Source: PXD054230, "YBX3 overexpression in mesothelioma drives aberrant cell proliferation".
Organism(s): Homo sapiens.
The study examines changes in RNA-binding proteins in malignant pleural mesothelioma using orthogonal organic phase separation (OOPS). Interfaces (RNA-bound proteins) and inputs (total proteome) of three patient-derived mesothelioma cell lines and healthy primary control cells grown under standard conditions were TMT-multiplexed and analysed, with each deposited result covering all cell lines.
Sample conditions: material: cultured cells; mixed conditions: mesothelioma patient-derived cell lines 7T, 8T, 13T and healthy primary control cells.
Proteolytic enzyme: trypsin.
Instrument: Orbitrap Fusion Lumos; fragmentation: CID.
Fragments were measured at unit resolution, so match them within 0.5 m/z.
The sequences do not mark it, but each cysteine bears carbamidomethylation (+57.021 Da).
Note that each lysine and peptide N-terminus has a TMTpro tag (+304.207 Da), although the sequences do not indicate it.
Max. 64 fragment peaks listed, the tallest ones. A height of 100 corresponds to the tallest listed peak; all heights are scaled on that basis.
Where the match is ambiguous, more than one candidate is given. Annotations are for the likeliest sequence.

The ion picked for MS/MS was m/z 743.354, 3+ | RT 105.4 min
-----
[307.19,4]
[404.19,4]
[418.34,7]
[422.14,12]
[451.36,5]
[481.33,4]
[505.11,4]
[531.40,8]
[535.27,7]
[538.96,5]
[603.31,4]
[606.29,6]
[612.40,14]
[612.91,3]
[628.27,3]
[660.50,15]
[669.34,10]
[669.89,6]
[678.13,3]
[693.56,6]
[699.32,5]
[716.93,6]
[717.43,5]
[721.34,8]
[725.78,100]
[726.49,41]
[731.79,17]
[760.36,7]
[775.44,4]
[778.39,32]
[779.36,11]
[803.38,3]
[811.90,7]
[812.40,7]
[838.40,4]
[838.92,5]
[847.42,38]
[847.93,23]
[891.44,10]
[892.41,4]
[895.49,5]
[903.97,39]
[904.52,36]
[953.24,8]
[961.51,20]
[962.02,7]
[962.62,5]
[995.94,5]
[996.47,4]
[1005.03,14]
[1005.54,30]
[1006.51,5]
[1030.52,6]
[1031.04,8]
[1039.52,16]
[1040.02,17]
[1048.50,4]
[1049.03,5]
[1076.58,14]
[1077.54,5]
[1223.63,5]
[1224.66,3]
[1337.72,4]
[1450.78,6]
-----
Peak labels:
y3	307.19
y4-H2O	404.19
b1	418.34
y4	422.14
b2	531.40
y5	535.27
y6	606.29
b8 2+	612.40
b3	660.50
b9 2+	669.34
b10-H2O 2+	716.93
y7	721.34
b10 2+	725.78
y8-H2O	760.36
b4	775.44
y8	778.39
y8 isotope	779.36
b12 2+	811.90
b13-H2O 2+	838.40
b13 2+	847.42
y9	891.44
y9 isotope	892.41
b14 2+	903.97
b6 or b15 2+	961.51
b16 2+	1005.03
b17-H2O 2+	1039.52
b7	1076.58
b7 isotope	1077.54
b8	1223.63
b8 isotope	1224.66
b9	1337.72
b10	1450.78
Plausible peptides:
  LLEDGEDFNLGDALDSSN (confidence 99%)
Modified residues: only the fixed ones | Elemental formula: C88[13C]7H147N21[15N]2O38 | Theoretical neutral mass: 2227.0453 Da | Bond coverage: 14 of 17 | Protein match: Keratin, type I cytoskeletal 18 (KRT18, P05783) | Measured neutral mass: 2227.040 Da | Peptide ends: one end was not made by the enzyme | Stretches of unproven order: G5-D7, S17-N18